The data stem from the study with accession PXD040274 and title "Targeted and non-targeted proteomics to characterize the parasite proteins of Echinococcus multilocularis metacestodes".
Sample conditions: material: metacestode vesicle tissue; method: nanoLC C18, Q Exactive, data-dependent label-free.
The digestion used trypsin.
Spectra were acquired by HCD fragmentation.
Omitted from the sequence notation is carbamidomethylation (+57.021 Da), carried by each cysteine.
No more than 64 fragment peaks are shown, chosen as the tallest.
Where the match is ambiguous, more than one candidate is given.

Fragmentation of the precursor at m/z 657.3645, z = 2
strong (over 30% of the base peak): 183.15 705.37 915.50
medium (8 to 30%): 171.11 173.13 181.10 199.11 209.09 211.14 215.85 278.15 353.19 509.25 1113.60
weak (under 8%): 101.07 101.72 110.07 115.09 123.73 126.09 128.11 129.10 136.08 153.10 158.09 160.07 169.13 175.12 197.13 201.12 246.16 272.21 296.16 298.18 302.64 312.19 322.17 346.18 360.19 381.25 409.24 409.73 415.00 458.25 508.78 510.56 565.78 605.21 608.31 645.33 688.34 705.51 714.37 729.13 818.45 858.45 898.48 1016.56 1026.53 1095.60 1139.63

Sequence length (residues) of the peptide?
It has 13 residues.

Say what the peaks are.
m/z 175.12: y1
m/z 346.18: y4
m/z 509.25: y5
m/z 608.31: y6
m/z 705.37: y7
m/z 353.19: y7 2+
m/z 818.45: y8
m/z 409.73: y8 2+
m/z 915.50: y9
m/z 458.25: y9 2+
m/z 1016.56: y10
m/z 508.78: y10 2+
m/z 1113.60: y11
m/z 201.12: b2
m/z 298.18: b3
m/z 158.09: y1-NH3
m/z 688.34: y7-NH3
m/z 898.48: y9-NH3
m/z 1095.60: y11-H2O
m/z 173.13: a2
m/z 169.13: int. PV-CO
m/z 171.11: int. PT-CO
m/z 181.10: int. PT-H2O
m/z 183.15: int. LP-CO
m/z 197.13: int. PV
m/z 199.11: int. PT
m/z 211.14: int. LP
m/z 278.15: int. PTP-H2O
m/z 296.16: int. PTP
m/z 312.19: int. LPT
m/z 360.19: int. PVY
m/z 409.24: int. LPTP
m/z 136.08: Imm-Y

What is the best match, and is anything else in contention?
SLPTPIPVYGGGR
How sure: almost certain

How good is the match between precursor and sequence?
The theoretical value, m/z 657.3642, yields a relative error of +0.4 ppm.

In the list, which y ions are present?
y1, y4, y5, y6, y7, y8, y9, y10 and y11.

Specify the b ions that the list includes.
b2 and b3.